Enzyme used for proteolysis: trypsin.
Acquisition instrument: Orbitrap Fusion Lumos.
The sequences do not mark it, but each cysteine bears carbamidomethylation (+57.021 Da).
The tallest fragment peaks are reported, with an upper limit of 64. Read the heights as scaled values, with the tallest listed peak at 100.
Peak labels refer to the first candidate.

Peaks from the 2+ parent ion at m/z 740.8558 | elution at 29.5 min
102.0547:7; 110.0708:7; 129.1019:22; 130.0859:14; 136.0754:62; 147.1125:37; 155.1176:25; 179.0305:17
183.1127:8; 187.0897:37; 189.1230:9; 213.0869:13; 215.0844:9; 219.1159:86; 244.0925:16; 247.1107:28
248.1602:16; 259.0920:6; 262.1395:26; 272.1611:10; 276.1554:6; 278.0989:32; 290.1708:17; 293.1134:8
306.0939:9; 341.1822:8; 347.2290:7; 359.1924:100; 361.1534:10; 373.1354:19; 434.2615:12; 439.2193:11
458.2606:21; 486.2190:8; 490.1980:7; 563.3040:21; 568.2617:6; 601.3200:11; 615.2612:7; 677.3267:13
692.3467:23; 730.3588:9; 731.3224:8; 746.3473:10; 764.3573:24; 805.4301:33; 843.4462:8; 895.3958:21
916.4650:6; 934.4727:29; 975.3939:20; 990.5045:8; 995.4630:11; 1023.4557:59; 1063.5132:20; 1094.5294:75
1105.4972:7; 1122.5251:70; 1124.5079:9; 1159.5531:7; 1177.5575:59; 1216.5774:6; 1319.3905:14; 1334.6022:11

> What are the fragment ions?
y1 +K 147.1125
y2 +D 262.1395
y3 +P 359.1924
y4 +V 458.2606
b5 677.3267
b6 +S 764.3573
b7 +M 895.3958
b8 +Q 1023.4557
b9 +V 1122.5251
b11 +PD 1334.6022
y1-18 129.1019
y1-17 130.0859
y3-18 341.1822
y9-17 1063.5132
b6-18 746.3473
b9-17 1105.4972
a8 995.4630
a9 1094.5294
imm. E 102.0547
imm. Y 136.0754

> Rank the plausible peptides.
* RDEYISMQVPDK | 0.99

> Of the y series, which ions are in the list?
y1, y2, y3 and y4.